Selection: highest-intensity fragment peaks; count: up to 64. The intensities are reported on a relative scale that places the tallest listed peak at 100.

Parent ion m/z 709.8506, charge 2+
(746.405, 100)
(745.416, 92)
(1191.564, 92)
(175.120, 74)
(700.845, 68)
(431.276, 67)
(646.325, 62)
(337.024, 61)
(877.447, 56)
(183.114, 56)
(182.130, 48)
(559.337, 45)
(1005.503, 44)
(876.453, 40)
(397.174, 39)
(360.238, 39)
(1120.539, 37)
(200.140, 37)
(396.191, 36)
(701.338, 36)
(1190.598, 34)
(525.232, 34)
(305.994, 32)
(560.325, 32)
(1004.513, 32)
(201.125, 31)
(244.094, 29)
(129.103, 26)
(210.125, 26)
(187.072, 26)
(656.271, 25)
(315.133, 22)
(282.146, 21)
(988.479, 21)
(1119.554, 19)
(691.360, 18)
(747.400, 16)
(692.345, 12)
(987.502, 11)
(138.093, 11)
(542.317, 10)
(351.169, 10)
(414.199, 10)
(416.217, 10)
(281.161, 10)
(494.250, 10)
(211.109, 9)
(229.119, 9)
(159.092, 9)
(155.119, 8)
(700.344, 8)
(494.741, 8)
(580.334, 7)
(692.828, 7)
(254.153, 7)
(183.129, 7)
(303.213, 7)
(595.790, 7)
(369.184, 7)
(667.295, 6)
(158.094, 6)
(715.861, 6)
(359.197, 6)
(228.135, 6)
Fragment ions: y1-NH3 = 158.094; immonium W = 159.092; y1 = 175.120; internal-AD = 187.072; a2 = 200.140; b2-H2O = 210.125; b2-NH3 = 211.109; b2 = 228.135; b3-H2O = 281.161; b3-NH3 = 282.146; y2 = 303.213; y3 = 360.238; b4-H2O = 396.191; b4-NH3 = 397.174; b4 = 414.199; y4 = 431.276; y8-NH3(2+) = 494.741; b5-H2O = 525.232; y5 = 559.337; b6-H2O = 656.271; precursor-H2O(2+) = 700.845; precursor-NH3(2+) = 701.338; y6 = 745.416; y7 = 876.453; y8-NH3 = 988.479; y8 = 1005.503; y9 = 1120.539; y10 = 1191.564
Sequence: QVADQ[+0.9840]MWQAGKR
Certainty: more likely than not, 80%
Lower-ranked matches: QVADQMWQ[+0.9840]AGKR, less likely, 20%
Protein match: Protein YIPF3 (YIPF3, Q9GZM5); Protein positions: 92-103; Measured neutral mass: 1417.687 Da

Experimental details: The sample under study is from Homo sapiens. Cleaved with trypsin. The fragments were produced by HCD.